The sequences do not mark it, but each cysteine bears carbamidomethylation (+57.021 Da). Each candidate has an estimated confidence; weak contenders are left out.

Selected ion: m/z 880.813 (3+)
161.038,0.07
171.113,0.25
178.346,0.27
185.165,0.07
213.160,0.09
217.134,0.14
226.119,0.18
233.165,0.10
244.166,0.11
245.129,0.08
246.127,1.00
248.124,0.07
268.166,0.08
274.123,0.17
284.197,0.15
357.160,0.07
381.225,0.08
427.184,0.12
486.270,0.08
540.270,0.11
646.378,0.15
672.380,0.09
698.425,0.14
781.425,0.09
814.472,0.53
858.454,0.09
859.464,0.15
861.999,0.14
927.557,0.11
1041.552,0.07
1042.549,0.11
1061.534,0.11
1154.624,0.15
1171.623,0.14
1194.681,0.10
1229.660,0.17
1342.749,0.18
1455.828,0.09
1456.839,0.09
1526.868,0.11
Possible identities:
1. VALFNSDGNPVAILSDIEIYKHPK (confidence 0.90)
Modified residues: none; Share of listed intensity explained: 25%; Bonds covered: 10 of 23; From protein: ATP sulfurylase 1, chloroplastic (APS1, Q9LIK9); Order not shown by the fragments: V1-A2, F4-N9, P10-V11, S15-I19, Y20-K21, P23-K24
What each peak is: 171.113 is b2, 244.166 is y2, 268.166 is internal PVA, 284.197 is b3, 381.225 is y3, 672.380 is y5, 861.999 is y15²⁺, 1229.660 is y10, 1342.749 is y11, 1455.828 is y12, 1456.839 is y12 isotope, 1526.868 is y13

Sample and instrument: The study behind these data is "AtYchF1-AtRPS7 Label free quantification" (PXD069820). Origin (species): Arabidopsis thaliana. Recorded for this sample: material: whole seedlings; time: 11 days old. Protease: trypsin. Note that the data were acquired on Orbitrap Fusion Lumos with HCD fragmentation.